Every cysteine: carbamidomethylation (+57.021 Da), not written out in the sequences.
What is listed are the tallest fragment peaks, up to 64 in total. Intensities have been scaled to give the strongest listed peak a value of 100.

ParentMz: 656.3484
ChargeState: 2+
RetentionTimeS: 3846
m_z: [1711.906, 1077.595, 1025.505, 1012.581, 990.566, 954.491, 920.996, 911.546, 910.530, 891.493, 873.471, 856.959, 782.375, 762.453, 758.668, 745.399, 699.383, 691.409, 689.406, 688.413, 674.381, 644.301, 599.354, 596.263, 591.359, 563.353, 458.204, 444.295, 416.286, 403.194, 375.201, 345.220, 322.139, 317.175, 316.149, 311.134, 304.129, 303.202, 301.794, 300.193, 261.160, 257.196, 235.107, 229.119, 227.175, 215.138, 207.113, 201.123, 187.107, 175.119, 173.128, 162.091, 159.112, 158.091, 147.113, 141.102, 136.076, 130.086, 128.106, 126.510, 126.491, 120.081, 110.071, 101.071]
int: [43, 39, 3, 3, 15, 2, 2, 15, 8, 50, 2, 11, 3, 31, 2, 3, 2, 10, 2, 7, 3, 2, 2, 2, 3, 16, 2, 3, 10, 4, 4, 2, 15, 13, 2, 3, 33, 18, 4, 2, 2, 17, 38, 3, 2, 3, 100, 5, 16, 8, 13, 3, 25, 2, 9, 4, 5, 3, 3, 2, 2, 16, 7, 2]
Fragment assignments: y1 +K at 147.113 | y3 +GV at 303.202 | y4 +L at 416.286 | y5 +F at 563.353 | y6 +Q at 691.409 | y7 +A at 762.453 | y8 +E at 891.493 | y9 +V at 990.566 | y10 +S at 1077.595 | b2 +SF at 235.107 | b3 +S at 322.139 | y1-NH3 at 130.086 | y6-NH3 at 674.381 | y8-H2O at 873.471 | b3-H2O at 304.129 | b4-H2O at 403.194 | a2 at 207.113 | internal-SV-CO at 159.112 | internal-SV at 187.107 | internal-VE-CO at 201.123 | internal-VE at 229.119 | internal-FL at 261.160 | internal-SVE at 316.149 | imm. Q at 101.071 | imm. F at 120.081
Best hit: SFSVEAQFLGVK
Conf.: 0.99
Formula: C61H94N14O18
Monoisotopic mass: 1310.6871 Da
Precursor mass error: -3.7 ppm
Backbone bonds with an ion: 9 of 11
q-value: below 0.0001
Protein's organism: Sordaria macrospora

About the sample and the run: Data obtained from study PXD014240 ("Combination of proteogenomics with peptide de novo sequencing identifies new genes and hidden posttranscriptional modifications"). Sample origin: Sordaria macrospora. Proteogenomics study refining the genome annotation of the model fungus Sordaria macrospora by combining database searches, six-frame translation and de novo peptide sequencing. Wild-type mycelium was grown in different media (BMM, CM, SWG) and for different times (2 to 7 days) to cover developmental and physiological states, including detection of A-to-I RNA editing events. The sample: strain: R19027 (wild type); genotype: wild type; genome: PRJNA391581; material: mycelium; time: 7 days; medium: BMM liquid medium; method: trypsin digestion, pH 8. Digestion: trypsin.